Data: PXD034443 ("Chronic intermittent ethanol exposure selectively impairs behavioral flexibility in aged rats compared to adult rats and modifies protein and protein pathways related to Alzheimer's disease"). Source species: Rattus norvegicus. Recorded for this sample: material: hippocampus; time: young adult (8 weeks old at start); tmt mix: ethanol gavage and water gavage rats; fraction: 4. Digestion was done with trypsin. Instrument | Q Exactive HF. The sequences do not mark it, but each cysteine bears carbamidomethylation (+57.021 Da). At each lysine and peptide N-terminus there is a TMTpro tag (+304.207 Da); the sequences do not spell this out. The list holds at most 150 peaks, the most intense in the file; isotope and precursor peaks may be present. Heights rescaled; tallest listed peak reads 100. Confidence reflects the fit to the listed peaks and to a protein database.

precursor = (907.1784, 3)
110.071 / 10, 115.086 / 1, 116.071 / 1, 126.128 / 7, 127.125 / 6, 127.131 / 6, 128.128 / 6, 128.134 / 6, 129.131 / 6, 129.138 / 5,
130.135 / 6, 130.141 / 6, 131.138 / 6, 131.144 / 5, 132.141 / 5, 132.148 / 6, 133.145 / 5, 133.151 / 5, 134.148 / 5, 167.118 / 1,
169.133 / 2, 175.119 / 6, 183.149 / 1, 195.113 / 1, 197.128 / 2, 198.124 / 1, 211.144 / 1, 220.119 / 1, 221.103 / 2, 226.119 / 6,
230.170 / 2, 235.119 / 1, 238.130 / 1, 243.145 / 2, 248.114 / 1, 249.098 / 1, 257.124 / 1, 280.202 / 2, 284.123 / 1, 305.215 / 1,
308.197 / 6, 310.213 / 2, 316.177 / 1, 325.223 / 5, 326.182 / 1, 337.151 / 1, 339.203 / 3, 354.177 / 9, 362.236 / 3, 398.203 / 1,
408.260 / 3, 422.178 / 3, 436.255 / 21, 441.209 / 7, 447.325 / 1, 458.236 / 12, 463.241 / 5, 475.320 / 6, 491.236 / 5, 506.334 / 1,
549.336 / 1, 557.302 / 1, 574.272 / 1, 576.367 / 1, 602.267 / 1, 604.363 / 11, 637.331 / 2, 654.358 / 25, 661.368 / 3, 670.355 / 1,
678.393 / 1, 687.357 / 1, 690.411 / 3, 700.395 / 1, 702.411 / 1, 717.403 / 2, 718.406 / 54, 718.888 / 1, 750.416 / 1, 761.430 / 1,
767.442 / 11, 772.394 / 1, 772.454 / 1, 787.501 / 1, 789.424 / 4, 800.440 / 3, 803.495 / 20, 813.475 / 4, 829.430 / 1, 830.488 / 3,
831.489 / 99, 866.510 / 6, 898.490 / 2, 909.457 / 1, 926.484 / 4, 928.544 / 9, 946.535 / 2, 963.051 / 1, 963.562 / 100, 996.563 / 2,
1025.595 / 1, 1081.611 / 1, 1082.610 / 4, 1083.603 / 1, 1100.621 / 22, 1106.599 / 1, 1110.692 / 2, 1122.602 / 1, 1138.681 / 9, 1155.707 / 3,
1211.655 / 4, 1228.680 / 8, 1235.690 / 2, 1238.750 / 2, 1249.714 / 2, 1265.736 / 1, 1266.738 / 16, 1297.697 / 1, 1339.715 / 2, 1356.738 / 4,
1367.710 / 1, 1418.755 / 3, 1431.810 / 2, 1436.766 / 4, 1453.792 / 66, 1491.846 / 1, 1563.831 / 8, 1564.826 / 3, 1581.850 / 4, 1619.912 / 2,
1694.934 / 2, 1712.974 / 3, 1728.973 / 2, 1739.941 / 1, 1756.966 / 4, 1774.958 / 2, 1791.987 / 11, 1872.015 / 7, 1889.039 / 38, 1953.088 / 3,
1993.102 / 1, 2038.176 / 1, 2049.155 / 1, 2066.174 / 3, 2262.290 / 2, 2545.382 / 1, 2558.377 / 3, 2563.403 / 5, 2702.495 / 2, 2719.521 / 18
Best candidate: GLENLPPLQPQQHPVLPVPGER, very high, 99%
Molecular formula: C117[13C]7H200N32[15N]2O34 | Calculated monoisotopic mass: 2718.5142 Da | Matched intensity: 89% | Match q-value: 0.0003 | Source protein: Methionine--tRNA ligase, cytoplasmic (Mars1, D3Z941) | Residues: 245-266 | Measured neutral mass: 2718.513 Da
Annotation:
110.071 H immonium
126.128 tag reporter
127.125 tag reporter
127.131 tag reporter
128.128 tag reporter
128.134 tag reporter
129.131 tag reporter
129.138 tag reporter
130.135 tag reporter
130.141 tag reporter
131.138 tag reporter
131.144 tag reporter
132.141 tag reporter
132.148 tag reporter
133.145 tag reporter
133.151 tag reporter
134.148 tag reporter
167.118 internal PP-CO
169.133 internal PV-CO
175.119 y1
183.149 internal LP-CO
195.113 internal PP
197.128 internal PV
198.124 internal QP-CO
211.144 internal LP
226.119 internal QP
235.119 internal HP
257.124 internal QQ
284.123 internal PGE
305.215 intact tag
308.197 internal LPP
310.213 internal PVL
339.203 internal PLQ
354.177 internal QPQ
362.236 b1
436.255 internal PPLQ
441.209 y4-NH3
447.325 a2
458.236 y4
475.320 b2
491.236 internal PQQH
506.334 internal PVLPV
557.302 y5
576.367 a3
604.363 b3
637.331 y6-NH3
654.358 y6
661.368 internal PPLQPQ
670.355 y12-NH3++
687.357 internal PQQHPV
690.411 a4
700.395 b4-H2O
718.406 b4
718.888 y13-NH3++
750.416 y7-NH3
767.442 y7
803.495 a5
813.475 b5-H2O
831.489 b5
866.510 y8
928.544 b6
946.535 y9-NH3
963.562 y9
1025.595 b7
1082.610 y10-H2O
1100.621 y10
1138.681 b8
1211.655 y11-NH3
1228.680 y11
1238.750 a9
1249.714 b9-NH3
1266.738 b9
1339.715 y12-NH3
1356.738 y12
1436.766 y13-NH3
1453.792 y13
1491.846 b11
1563.831 y14-H2O
1564.826 y14-H2O 13C
1581.850 y14
1619.912 b12
1694.934 y15
1728.973 a13
1739.941 b13-NH3
1756.966 b13
1774.958 y16-NH3
1791.987 y16
1872.015 y17-NH3
1889.039 y17
1953.088 b15
2038.176 a16
2049.155 b16-NH3
2066.174 b16
2262.290 b18
2719.521 parent